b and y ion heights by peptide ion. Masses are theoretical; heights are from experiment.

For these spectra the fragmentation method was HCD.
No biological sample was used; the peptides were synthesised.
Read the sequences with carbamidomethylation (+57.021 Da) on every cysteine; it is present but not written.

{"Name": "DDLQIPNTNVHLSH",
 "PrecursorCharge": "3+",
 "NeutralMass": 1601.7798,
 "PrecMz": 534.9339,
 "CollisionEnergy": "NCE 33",
 "productMz": [156.077,231.061,243.109,247.130,344.145,353.685,356.193,404.209,461.230,472.204,493.252,509.757,566.299,585.288,592.320,706.363,807.411,921.454,1018.506],
 "intensity": [67,24,19,1,23,1,9,2,6,14,16,100,15,3,5,5,10,8,14],
 "annotation": ["y1","b2","y2","y4²⁺","b3","y6²⁺","y3","y7²⁺","y8²⁺","b4","y4","y9²⁺","y10²⁺","b5","y5","y6","y7","y8","y9"]}

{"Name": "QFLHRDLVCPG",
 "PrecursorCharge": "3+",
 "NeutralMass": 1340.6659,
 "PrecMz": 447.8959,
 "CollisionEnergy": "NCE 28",
 "productMz": [173.092,276.134,333.123,341.693,389.218,399.206,455.748,505.283,526.277,585.298,682.378,797.405,910.489,1009.558],
 "intensity": [100,4,4,1,2,10,20,21,1,6,1,2,3,5],
 "annotation": ["y2","b2","y3","b5²⁺","b3","b6²⁺","b7²⁺","b8²⁺","b4","b9²⁺","b5","b6","b7","b8"]}

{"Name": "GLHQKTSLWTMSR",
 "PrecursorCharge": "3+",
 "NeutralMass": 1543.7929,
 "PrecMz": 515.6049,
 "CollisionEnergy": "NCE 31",
 "productMz": [171.113,175.119,247.623,262.151,308.172,333.190,340.663,376.706,393.191,433.248,436.230,494.239,526.288,555.292,564.325,576.812,619.322,665.373,680.318,687.851,752.405,793.403,865.489,880.435,981.482],
 "intensity": [16,18,3,7,16,6,8,4,29,11,9,100,8,8,5,4,7,3,69,14,5,10,6,10,4],
 "annotation": ["b2","y1","y4²⁺","y2","b3","b6²⁺","y5²⁺","b7²⁺","y3","b8²⁺","b4","y4","b9²⁺","y9²⁺","b5","b10²⁺","y10²⁺","b6","y5","y11²⁺","b7","y6","b8","y7","y8"]}

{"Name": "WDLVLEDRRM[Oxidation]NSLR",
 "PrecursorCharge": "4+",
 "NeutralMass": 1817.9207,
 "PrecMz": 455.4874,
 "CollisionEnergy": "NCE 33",
 "productMz": [175.119,288.203,302.114,316.843,355.186,375.235,396.711,435.895,468.917,474.761,489.278,506.612,511.249,532.275,544.954,548.944,592.315,596.796,636.313,653.338,702.872,756.393],
 "intensity": [20,3,10,40,19,3,2,18,26,18,6,51,1,6,100,1,1,1,2,3,1,1],
 "annotation": ["y1","y2","b2","y7³⁺","y8³⁺","y3","y6²⁺","y10³⁺","y11³⁺","y7²⁺","y4","y12³⁺","b12³⁺","y8²⁺","y13³⁺","b13³⁺","b9²⁺","y9²⁺","y5","y10²⁺","y11²⁺","b6"]}

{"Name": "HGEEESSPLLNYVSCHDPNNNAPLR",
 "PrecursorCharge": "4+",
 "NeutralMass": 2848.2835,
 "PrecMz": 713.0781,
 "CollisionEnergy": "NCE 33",
 "productMz": [175.119,195.088,291.611,324.130,335.127,385.256,427.170,448.241,453.173,456.293,483.712,540.254,570.336,574.284,582.215,654.299,669.247,678.807,684.379,697.815,698.678,747.349,756.279,798.422,828.881,885.902,892.398,895.474,942.445,966.416,1010.501,1047.513,1079.500,1147.560,1193.543,1307.591,1394.623],
 "intensity": [21,7,4,6,2,30,8,3,12,16,5,4,13,20,21,11,12,10,11,45,5,44,65,10,28,40,4,100,23,65,23,7,10,12,11,5,15],
 "annotation": ["y1","b2","b5²⁺","b3","b6²⁺","y3","b8²⁺","y8²⁺","b4","y4","b9²⁺","b10²⁺","y5","y10²⁺","b5","y11²⁺","b6","b12²⁺","y6","y12²⁺","y18³⁺","y13²⁺","b7","y7","y14²⁺","y15²⁺","b24³⁺","y8","y16²⁺","b9","y9","y18²⁺","b10","y10","b11","y11","y12"]}

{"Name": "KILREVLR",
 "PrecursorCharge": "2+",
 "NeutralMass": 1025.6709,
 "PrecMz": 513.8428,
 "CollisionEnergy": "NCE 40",
 "productMz": [175.119,242.186,288.203,393.253,449.795,785.499,852.567],
 "intensity": [100,6,6,6,3,7,3],
 "annotation": ["y1","b2","y2","y6²⁺","y7²⁺","y6","b7"]}

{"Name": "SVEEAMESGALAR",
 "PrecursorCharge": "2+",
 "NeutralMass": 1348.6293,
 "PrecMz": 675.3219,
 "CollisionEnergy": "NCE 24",
 "productMz": [175.119,187.108,246.156,316.150,359.240,417.711,430.277,445.193,453.229,487.299,516.230,517.750,574.331,582.272,647.271,703.373,776.313,834.414,863.345,905.451,1034.494,1163.536],
 "intensity": [17,53,17,28,15,2,10,26,4,35,34,3,67,14,8,94,9,100,3,77,53,52],
 "annotation": ["y1","b2","y2","b3","y3","y8²⁺","y4","b4","y9²⁺","y5","b5","y10²⁺","y6","y11²⁺","b6","y7","b7","y8","b8","y9","y10","y11"]}

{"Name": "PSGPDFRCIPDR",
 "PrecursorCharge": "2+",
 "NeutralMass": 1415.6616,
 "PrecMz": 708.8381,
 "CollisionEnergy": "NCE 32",
 "productMz": [175.119,185.092,242.114,387.199,408.711,454.193,482.245,500.283,515.742,588.285,616.796,621.782,660.312,660.313,757.363,816.414,917.393,963.483,1030.477,1242.557],
 "intensity": [80,6,2,19,1,9,100,5,2,4,9,2,19,19,3,1,2,5,9,45],
 "annotation": ["y1","b2","b3","y3","y6²⁺","b5","y7²⁺","y4","b9²⁺","y9²⁺","y10²⁺","b11²⁺","y11²⁺","y5","b7","y6","b8","y7","b9","b11"]}